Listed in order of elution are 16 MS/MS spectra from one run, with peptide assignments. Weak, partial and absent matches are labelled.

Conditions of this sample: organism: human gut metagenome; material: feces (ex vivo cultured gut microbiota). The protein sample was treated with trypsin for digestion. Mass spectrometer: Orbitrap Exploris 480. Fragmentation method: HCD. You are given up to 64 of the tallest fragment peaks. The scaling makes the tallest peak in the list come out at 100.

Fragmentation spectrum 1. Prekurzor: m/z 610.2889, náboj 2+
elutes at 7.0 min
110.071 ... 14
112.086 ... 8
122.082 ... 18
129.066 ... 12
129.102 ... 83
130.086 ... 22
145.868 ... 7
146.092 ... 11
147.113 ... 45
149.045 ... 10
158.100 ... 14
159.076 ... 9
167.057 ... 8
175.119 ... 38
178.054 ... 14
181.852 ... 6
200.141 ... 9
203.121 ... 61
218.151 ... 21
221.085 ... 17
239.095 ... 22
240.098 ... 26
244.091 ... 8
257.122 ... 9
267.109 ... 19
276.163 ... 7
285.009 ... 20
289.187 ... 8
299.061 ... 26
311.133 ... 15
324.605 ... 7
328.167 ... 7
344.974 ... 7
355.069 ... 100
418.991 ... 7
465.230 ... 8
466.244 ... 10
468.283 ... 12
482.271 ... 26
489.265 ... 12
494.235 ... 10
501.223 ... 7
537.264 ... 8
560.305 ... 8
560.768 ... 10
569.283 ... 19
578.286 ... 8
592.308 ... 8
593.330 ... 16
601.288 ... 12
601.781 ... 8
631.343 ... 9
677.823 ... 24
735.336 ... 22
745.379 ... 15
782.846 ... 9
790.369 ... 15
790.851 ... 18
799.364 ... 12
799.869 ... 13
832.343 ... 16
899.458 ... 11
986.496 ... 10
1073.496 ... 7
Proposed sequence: QQAM[Oxidation]NAAAEAAK
Posterior probability: 99%
Other contenders: -
Annotated peaks: {"y1-H2O": 129.102, "y1-NH3": 130.086, "y1": 147.113, "y2-H2O": 200.141, "y2": 218.151, "b2-NH3": 240.098, "b2": 257.122, "y3": 289.187, "b3-NH3": 311.133, "b3": 328.167, "y5": 489.265, "y11-H2O++": 537.264, "y6": 560.305, "precursor-H2O++": 601.288, "precursor-NH3++": 601.781, "y7": 631.343, "y8": 745.379, "y10-CH4SO": 899.458, "y11-H2O": 1073.496}

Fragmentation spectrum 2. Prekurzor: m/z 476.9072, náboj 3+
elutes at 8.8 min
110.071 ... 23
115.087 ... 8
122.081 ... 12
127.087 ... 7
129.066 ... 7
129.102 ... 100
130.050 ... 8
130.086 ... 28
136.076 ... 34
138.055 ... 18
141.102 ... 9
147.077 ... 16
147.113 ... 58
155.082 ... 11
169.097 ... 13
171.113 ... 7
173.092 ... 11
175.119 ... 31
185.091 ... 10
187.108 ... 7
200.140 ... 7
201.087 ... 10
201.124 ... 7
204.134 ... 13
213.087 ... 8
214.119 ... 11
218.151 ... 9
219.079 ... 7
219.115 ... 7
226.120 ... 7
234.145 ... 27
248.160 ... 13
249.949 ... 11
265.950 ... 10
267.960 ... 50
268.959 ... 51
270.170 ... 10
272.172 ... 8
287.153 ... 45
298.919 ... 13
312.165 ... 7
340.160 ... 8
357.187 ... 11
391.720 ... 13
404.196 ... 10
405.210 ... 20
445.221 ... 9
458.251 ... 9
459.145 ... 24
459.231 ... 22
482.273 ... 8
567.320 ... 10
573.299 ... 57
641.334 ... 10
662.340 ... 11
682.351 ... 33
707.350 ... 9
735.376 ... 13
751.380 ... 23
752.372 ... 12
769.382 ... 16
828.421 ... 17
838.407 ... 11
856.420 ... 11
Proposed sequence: AERPIDSSPAGNSK
Posterior probability: 99%
Other contenders: -
Annotated peaks: {"y1-H2O": 129.102, "y1-NH3": 130.086, "y1": 147.113, "a2": 173.092, "b2": 201.087, "int PAG": 226.120, "y2": 234.145, "y6++": 287.153, "b3-NH3": 340.160, "b3": 357.187, "y4": 405.210, "int RPID": 482.273, "b5": 567.320, "y6": 573.299, "b6": 682.351, "b7-H2O": 751.380, "b7": 769.382, "a8": 828.421, "b8-H2O": 838.407, "b8": 856.420}

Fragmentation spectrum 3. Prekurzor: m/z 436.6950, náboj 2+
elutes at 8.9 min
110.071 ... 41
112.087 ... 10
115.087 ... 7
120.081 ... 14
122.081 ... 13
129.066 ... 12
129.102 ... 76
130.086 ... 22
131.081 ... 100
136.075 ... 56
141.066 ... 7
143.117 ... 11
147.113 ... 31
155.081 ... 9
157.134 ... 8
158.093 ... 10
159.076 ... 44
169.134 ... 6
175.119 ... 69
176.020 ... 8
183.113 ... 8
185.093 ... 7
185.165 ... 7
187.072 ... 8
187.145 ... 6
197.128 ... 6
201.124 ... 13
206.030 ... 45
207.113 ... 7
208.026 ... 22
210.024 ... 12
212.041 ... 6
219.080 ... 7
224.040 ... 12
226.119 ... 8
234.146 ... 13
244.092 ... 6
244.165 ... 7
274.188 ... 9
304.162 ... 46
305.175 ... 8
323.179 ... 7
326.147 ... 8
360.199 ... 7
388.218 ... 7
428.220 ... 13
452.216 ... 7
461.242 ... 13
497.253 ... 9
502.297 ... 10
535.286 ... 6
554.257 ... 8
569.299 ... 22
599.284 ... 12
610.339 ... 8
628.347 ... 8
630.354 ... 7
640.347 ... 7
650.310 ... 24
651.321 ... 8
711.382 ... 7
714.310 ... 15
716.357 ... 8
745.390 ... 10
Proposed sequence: SADFM[Oxidation]ASK
Posterior probability: 99%
Other contenders: -
Annotated peaks: {"imm(F)": 120.081, "y1-H2O": 129.102, "y1-NH3": 130.086, "a2": 131.081, "b2-H2O": 141.066, "y1": 147.113, "b2": 159.076, "y2": 234.146, "y4-CH4SO": 388.218, "y4": 452.216, "y5-CH4SO": 535.286, "y5": 599.284, "y6-CH4SO": 650.310, "y6": 714.310}

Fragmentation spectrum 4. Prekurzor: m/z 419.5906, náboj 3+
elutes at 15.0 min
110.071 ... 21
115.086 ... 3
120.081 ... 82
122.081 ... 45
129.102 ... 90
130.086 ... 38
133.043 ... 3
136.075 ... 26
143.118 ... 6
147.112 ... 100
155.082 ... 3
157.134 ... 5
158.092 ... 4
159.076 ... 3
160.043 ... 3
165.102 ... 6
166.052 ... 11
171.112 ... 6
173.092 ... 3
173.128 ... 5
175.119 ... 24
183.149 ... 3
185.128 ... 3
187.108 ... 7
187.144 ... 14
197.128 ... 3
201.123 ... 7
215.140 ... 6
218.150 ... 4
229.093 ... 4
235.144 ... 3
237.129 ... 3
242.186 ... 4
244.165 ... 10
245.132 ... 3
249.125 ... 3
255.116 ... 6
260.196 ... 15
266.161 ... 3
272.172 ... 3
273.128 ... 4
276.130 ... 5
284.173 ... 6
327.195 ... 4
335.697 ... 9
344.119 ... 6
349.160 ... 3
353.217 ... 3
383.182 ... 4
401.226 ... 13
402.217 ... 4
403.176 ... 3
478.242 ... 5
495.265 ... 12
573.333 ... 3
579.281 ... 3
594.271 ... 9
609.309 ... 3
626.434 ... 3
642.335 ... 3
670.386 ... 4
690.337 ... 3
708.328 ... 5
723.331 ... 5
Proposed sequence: KLEEAGAKVALK
Posterior probability: 50%
Other contenders: LTKQDNLALIK (10%); other (40%)
Annotated peaks for the leading candidate: {"y1-H2O": 129.102, "y1-NH3": 130.086, "y1": 147.112, "b2": 242.186, "y2": 260.196, "b3-H2O": 353.217}

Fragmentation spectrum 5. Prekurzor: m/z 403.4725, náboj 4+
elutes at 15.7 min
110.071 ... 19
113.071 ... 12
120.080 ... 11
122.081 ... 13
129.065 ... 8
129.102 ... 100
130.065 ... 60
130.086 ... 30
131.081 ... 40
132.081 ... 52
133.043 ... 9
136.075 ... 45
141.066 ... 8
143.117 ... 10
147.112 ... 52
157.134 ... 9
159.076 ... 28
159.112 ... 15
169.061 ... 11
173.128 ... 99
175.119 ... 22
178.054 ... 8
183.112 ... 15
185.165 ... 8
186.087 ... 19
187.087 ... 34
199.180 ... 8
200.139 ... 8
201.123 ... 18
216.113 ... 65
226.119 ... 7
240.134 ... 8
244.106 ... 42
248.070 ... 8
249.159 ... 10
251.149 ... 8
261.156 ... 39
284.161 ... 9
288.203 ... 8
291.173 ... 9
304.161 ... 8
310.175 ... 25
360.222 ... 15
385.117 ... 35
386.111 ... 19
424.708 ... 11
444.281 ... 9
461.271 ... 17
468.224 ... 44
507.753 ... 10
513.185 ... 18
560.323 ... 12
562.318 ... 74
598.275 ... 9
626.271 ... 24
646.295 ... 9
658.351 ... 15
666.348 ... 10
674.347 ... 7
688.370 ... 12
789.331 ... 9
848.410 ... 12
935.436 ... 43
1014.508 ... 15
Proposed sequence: GQVLAKPGTLTC[Carbamidomethyl]HTK
Posterior probability: 90%
Other contenders: -
Annotated peaks: {"imm(H)": 110.071, "y1-H2O": 129.102, "y1-NH3": 130.086, "imm(C(cam))": 133.043, "y1": 147.112, "b2-NH3": 169.061, "b2": 186.087, "y9++": 507.753, "y5": 646.295, "y9": 1014.508}

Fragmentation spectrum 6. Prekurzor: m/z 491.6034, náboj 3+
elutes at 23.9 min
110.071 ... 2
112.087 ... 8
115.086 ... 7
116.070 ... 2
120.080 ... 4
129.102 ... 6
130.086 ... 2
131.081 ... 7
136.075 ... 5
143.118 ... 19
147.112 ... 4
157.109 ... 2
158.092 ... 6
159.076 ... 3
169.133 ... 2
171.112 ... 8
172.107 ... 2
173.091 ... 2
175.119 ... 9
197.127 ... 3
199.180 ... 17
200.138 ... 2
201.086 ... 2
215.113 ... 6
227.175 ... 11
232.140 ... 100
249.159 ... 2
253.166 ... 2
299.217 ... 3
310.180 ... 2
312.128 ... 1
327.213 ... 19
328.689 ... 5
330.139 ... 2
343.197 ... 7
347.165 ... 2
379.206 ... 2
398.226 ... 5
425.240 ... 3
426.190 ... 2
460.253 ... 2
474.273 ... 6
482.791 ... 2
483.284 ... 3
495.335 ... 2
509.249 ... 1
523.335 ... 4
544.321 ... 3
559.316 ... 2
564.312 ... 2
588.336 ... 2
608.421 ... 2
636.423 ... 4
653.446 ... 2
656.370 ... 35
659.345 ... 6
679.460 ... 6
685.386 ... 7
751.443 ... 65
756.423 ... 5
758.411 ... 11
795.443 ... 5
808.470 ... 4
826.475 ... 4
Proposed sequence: SAAELNEELVAAKK
Posterior probability: 50%
Other contenders: other (50%)
Annotated peaks: {"y1-H2O": 129.102, "y1-NH3": 130.086, "a2": 131.081, "y1": 147.112, "b2": 159.076}

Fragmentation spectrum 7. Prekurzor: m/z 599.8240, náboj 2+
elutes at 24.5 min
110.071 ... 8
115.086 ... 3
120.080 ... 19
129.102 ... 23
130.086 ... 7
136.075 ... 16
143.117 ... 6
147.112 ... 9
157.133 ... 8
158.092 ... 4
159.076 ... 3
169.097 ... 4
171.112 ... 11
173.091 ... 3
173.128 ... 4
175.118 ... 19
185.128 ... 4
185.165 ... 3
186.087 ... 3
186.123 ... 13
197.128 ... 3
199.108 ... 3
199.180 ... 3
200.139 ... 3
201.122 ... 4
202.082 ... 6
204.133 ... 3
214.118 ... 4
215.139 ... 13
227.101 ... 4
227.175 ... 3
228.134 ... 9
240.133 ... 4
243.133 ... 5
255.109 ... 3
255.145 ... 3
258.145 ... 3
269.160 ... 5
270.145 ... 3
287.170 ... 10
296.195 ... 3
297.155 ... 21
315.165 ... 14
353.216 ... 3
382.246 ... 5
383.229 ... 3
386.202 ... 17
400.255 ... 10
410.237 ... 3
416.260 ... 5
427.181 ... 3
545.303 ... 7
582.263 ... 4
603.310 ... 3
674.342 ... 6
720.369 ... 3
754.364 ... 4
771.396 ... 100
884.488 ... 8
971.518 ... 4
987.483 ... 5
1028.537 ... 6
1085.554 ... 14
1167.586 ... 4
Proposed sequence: LGGSLPEEAVAR
Posterior probability: 99%
Other contenders: -
Annotated peaks: {"a2": 143.117, "y1-NH3": 158.092, "b2": 171.112, "int SL-CO": 173.128, "y1": 175.118, "int PE-CO": 199.108, "a3": 200.139, "int SL": 201.122, "int GGS": 202.082, "int PE": 227.101, "b3": 228.134, "int GSL-H2O": 240.133, "int GSL": 258.145, "a4": 287.170, "b4-H2O": 297.155, "b4": 315.165, "y7++": 386.202, "b5-H2O": 410.237, "y4": 416.260, "int PEEA": 427.181, "y5": 545.303, "y6": 674.342, "y7-NH3": 754.364, "y7": 771.396, "y8": 884.488, "y9": 971.518, "y10": 1028.537, "y11": 1085.554}

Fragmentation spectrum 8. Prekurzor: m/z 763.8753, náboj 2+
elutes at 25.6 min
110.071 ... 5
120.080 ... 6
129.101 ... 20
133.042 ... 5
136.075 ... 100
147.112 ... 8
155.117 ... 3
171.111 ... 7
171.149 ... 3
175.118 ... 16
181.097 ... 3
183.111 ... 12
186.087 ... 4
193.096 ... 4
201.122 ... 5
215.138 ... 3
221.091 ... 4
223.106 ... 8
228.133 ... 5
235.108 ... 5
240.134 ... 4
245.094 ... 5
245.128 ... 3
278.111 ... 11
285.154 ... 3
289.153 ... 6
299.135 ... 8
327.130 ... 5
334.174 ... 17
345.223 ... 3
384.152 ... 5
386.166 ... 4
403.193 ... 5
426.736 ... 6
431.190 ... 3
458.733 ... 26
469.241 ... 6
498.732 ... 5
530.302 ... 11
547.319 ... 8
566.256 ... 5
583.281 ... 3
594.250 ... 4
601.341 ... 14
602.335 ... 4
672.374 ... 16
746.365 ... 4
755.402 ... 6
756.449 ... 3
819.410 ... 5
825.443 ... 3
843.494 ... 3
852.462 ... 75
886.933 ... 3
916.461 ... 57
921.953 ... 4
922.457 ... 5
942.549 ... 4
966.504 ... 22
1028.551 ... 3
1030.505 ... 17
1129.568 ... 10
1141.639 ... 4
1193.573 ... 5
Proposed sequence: IGYYNPM[Oxidation]AAGQAVR
Posterior probability: 99%
Other contenders: -
Annotated peaks: {"imm(Y)": 136.075, "b2": 171.111, "y1": 175.118, "int GQ": 186.087, "int GY-CO": 193.096, "int GY": 221.091, "int PM[Oxidation]": 245.094, "int YN": 278.111, "int YY-CO": 299.135, "int YY": 327.130, "b3": 334.174, "y3": 345.223, "int GYY": 384.152, "y9-CH4SO++": 426.736, "y9++": 458.733, "y5": 530.302, "b5-NH3": 594.250, "y6": 601.341, "y7": 672.374, "y8": 819.410, "y9-CH4SO": 852.462, "y9": 916.461, "y10-CH4SO": 966.504, "y10": 1030.505, "y11-CH4SO": 1129.568, "y11": 1193.573}

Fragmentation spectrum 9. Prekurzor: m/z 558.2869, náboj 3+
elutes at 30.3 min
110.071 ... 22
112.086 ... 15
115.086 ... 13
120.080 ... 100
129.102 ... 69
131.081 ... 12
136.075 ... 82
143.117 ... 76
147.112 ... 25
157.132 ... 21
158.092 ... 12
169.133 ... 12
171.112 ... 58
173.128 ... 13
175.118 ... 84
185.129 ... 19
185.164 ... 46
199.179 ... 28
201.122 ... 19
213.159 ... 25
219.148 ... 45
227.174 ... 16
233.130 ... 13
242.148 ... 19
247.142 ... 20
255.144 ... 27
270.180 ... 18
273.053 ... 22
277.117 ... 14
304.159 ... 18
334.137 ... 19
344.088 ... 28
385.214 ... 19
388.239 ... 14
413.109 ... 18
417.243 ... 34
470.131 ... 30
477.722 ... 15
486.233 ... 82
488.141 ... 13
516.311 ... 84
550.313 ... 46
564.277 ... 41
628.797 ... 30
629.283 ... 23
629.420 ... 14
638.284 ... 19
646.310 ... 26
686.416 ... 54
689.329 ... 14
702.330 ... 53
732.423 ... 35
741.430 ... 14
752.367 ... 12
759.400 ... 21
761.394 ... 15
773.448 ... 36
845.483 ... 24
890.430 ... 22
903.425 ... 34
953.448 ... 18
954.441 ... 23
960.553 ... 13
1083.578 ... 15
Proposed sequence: GLVFEGVPGEANDGRR
Posterior probability: 90%
Other contenders: -
Annotated peaks: {"imm(R-NH3)": 112.086, "imm(F)": 120.080, "a2": 143.117, "y1-NH3": 158.092, "b2": 171.112, "y1": 175.118, "b3": 270.180, "int FEG": 334.137, "y3": 388.239, "b4": 417.243, "y9-NH3++": 477.722, "y9++": 486.233, "y11++": 564.277, "y12++": 628.797, "y13++": 702.330, "y9-H2O": 953.448, "y9-NH3": 954.441}

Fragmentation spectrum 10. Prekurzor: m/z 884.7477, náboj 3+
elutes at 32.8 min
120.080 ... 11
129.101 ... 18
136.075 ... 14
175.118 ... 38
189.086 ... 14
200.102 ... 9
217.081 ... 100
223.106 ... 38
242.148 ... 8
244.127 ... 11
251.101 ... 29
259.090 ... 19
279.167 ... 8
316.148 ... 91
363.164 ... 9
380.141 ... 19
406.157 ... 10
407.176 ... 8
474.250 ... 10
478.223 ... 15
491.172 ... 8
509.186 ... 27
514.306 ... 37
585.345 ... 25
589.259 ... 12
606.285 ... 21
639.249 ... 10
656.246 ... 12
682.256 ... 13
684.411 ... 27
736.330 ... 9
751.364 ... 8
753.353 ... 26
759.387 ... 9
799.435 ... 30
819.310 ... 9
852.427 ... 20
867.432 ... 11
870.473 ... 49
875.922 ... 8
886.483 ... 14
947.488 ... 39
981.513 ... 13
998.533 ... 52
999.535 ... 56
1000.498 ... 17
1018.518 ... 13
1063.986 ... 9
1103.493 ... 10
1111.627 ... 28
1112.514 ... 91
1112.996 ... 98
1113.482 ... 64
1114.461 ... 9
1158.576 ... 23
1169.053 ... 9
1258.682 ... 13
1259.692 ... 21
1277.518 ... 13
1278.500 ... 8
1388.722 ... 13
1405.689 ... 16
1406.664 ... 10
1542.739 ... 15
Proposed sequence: SEVIPSC[Carbamidomethyl]AHEHGGC[Carbamidomethyl]LAPVNYLADR
Posterior probability: 90%
Other contenders: -
Annotated peaks: {"imm(Y)": 136.075, "y1": 175.118, "a2": 189.086, "b2": 217.081, "b3": 316.148, "y8++": 474.250, "int PSC[Carbamidomethyl]AHE": 682.256, "y6": 751.364, "y8": 947.488, "y9-H2O": 1000.498, "y9": 1018.518, "y19++": 1063.986, "y20-H2O++": 1103.493, "y20++": 1112.514, "y21++": 1169.053, "y13": 1405.689, "y14": 1542.739}
Probable second peptide in the scan: SYEEFLQADVAPNKR, charge 2, m/z 883.94; its peaks: b2 251.101, b3 380.141, b4 509.186, y4 514.306, y5 585.345, y6 684.411, y7 799.435, y8 870.473, y9 998.533, y11 1258.682

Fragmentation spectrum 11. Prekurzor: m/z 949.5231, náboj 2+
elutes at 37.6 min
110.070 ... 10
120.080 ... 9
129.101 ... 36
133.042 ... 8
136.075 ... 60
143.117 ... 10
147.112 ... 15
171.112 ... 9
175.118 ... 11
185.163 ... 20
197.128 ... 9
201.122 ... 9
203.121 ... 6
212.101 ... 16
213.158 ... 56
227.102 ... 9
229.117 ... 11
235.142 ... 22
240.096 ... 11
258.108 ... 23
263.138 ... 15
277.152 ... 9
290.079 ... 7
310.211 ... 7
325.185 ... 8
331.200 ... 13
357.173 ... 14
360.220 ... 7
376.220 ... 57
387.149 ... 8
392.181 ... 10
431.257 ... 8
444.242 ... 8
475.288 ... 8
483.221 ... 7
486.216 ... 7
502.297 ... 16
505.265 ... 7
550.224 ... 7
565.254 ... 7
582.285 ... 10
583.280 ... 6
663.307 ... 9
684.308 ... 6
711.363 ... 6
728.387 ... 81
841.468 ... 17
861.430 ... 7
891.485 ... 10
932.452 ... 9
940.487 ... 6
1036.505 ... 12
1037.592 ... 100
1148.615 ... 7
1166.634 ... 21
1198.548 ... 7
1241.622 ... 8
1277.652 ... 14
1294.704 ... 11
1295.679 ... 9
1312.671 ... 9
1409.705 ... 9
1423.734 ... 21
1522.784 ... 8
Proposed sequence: VLYVEQEPVLPEAANVK
Posterior probability: 90%
Other contenders: -
Annotated peaks: {"y1-H2O": 129.101, "imm(Y)": 136.075, "y1": 147.112, "a2": 185.163, "int PV": 197.128, "int VE-CO": 201.122, "b2": 213.158, "int EP": 227.102, "int VE": 229.117, "int YV-CO": 235.142, "int EQ-H2O": 240.096, "int EQ": 258.108, "int YV": 263.138, "int LY": 277.152, "int PVL": 310.211, "int VEQ": 357.173, "y3": 360.220, "b3": 376.220, "int EQE": 387.149, "int YVE": 392.181, "y4": 431.257, "b4": 475.288, "int VEQE": 486.216, "y5": 502.297, "int LYVE": 505.265, "int PEAANV": 582.285, "y7-NH3": 711.363, "y7": 728.387, "y8": 841.468, "b7": 861.430, "y10": 1037.592, "y11-H2O": 1148.615, "y11": 1166.634, "y12-NH3": 1277.652, "y12": 1294.704, "y13": 1423.734, "y14": 1522.784}

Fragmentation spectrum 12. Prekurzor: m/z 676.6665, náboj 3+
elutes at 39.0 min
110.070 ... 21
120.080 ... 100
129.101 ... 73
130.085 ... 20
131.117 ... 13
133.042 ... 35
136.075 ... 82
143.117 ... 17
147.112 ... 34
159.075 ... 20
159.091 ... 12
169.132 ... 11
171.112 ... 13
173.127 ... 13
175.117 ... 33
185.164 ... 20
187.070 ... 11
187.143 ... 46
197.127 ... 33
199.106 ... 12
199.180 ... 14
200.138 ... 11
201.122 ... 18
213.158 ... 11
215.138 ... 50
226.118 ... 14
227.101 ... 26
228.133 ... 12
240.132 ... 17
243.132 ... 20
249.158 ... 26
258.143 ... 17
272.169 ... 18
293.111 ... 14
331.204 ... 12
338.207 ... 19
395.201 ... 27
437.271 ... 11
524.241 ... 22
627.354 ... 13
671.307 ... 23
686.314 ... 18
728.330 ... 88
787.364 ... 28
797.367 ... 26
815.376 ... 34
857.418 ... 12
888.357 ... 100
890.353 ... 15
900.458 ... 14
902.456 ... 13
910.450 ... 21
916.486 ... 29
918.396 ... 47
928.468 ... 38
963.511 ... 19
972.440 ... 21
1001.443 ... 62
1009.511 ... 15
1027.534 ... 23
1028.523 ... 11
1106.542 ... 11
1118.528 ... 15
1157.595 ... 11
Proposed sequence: EGTLNKGDIVLC[Carbamidomethyl]GFEYGR
Posterior probability: 99%
Other contenders: -
Annotated peaks: {"imm(F)": 120.080, "imm(C(cam))": 133.042, "imm(Y)": 136.075, "a2": 159.075, "y1": 175.117, "int IV-CO": 185.164, "b2": 187.070, "int TL-CO": 187.143, "int TL-H2O": 197.127, "int LN-CO": 200.138, "int IV": 213.158, "int TL": 215.138, "int LN": 228.133, "int EY": 293.111, "y3": 395.201, "y4": 524.241, "y5": 671.307, "y6": 728.330, "b8-H2O": 797.367, "b8": 815.376, "y7": 888.357, "b9-H2O": 910.450, "b9": 928.468, "y8": 1001.443, "b10": 1027.534}

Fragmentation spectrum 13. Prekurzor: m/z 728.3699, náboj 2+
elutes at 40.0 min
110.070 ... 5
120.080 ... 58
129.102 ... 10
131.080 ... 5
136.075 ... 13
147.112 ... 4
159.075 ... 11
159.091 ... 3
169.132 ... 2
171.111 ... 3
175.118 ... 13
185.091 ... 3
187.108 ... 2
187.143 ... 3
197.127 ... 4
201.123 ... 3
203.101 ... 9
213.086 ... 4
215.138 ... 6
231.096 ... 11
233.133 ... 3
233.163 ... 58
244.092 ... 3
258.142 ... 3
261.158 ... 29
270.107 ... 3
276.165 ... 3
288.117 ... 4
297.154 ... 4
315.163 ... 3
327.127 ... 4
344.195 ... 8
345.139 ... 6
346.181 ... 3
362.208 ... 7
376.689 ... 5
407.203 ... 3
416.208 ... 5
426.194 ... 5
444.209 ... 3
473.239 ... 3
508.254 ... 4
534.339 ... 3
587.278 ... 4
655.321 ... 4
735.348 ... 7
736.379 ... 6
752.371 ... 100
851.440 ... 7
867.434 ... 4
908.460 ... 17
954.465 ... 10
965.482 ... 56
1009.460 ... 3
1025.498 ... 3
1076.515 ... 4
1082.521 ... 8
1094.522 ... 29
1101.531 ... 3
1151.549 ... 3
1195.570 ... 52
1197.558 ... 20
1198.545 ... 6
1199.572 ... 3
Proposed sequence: FLTEGGVPFTMTR
Posterior probability: 99%
Other contenders: -
Annotated peaks: {"imm(F)": 120.080, "int VP-CO": 169.132, "y1": 175.118, "int LT-CO": 187.143, "int VP": 197.127, "int TE-CO": 203.101, "int TE-H2O": 213.086, "int LT": 215.138, "int TE": 231.096, "a2": 233.163, "int EGG": 244.092, "b2": 261.158, "int TEG-H2O": 270.107, "y2": 276.165, "int TEG": 288.117, "b3-H2O": 344.195, "int TEGG": 345.139, "b3": 362.208, "y6++": 376.689, "y3": 407.203, "b4-H2O": 473.239, "y4": 508.254, "b6-H2O": 587.278, "y5": 655.321, "y6-NH3": 735.348, "y6": 752.371, "y7": 851.440, "y8": 908.460, "y9": 965.482, "y10-H2O": 1076.515, "y10": 1094.522, "y11": 1195.570}

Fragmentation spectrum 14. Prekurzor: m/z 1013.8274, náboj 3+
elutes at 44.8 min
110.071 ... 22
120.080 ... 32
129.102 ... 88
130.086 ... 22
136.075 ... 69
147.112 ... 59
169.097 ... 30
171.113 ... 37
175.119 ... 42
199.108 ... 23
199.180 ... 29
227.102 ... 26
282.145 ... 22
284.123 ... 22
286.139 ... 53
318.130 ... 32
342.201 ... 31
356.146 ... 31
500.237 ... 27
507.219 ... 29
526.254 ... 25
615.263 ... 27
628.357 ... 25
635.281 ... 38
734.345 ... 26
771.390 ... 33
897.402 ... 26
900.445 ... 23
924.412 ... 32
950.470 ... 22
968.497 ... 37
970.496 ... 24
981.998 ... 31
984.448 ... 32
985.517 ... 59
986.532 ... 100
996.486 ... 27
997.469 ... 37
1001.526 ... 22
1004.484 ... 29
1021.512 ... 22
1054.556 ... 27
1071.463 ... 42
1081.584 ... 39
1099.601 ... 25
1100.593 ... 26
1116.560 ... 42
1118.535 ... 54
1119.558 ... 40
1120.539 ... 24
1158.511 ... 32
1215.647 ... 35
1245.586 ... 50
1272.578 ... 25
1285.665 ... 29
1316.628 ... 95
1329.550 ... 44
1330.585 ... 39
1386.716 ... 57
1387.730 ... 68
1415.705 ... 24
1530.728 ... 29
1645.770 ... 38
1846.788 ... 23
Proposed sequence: IIDLGNGQVGLIPTTSMGNSSSYVQC[Carbamidomethyl]AEK
Posterior probability: 90%
Other contenders: -
Annotated peaks: {"y1-H2O": 129.102, "y1-NH3": 130.086, "imm(Y)": 136.075, "y1": 147.112, "a2": 199.180, "int DLG": 286.139, "b3": 342.201, "y4": 507.219, "y5": 635.281, "y6": 734.345, "y7": 897.402, "y8": 984.448, "y9": 1071.463, "y10": 1158.511, "y12": 1329.550, "y17": 1846.788}

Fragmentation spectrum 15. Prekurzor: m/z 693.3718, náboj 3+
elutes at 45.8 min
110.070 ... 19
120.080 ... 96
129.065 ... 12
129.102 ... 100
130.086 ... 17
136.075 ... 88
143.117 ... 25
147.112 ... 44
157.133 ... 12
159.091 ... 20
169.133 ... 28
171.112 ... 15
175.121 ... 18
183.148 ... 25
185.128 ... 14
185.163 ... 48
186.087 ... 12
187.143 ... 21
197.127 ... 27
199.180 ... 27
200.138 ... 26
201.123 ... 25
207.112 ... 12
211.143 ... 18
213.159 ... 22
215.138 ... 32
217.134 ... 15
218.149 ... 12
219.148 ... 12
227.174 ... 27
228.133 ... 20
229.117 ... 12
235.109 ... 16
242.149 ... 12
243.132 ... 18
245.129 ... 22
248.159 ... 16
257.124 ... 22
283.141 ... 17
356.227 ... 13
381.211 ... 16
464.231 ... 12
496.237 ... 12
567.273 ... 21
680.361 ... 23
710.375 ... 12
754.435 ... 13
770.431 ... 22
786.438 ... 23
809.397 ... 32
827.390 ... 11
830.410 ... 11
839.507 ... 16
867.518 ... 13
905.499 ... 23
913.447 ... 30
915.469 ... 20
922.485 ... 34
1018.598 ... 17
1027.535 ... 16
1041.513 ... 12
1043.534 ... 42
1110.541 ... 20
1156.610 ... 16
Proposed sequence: KVQTLTDEQILELADYAK
Posterior probability: 99%
Other contenders: -
Annotated peaks: {"y1-H2O": 129.102, "y1-NH3": 130.086, "imm(Y)": 136.075, "y1": 147.112, "y2-H2O": 200.138, "y2-NH3": 201.123, "b2-NH3": 211.143, "y2": 218.149, "b3": 356.227, "y3": 381.211, "y4": 496.237, "y5": 567.273, "y6": 680.361, "b7": 786.438, "y7": 809.397, "b8": 915.469, "y8": 922.485, "b9": 1043.534, "b10": 1156.610}

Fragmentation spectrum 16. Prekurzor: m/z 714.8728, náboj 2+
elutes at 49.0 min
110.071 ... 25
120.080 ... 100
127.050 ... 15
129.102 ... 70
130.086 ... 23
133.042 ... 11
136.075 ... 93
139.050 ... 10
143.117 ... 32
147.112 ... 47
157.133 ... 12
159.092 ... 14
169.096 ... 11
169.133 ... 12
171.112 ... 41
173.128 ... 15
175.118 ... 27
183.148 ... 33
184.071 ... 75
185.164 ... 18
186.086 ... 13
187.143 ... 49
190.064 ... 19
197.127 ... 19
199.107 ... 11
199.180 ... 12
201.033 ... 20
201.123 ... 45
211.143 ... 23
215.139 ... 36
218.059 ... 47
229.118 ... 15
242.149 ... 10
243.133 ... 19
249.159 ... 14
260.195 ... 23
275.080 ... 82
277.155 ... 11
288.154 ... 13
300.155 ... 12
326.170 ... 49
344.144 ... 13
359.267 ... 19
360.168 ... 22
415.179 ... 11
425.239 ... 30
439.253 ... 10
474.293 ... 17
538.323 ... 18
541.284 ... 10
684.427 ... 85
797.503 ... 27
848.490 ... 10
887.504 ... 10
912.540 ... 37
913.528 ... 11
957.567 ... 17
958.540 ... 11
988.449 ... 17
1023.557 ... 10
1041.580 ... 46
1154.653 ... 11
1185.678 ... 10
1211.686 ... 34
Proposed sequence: GC[Carbamidomethyl]GLEDLPLDVLK
Posterior probability: 99%
Other contenders: -
Annotated peaks: {"y1-H2O": 129.102, "y1-NH3": 130.086, "imm(C(cam))": 133.042, "y1": 147.112, "a2": 190.064, "b2": 218.059, "y2": 260.195, "b3": 275.080, "int GLE": 300.155, "int DLP": 326.170, "y3": 359.267, "int GLED": 415.179, "int PLDV": 425.239, "int DLPL": 439.253, "y4": 474.293, "int PLDVL": 538.323, "y6": 684.427, "y7": 797.503, "y8": 912.540, "y9-H2O": 1023.557, "y9": 1041.580, "y10": 1154.653, "y11": 1211.686}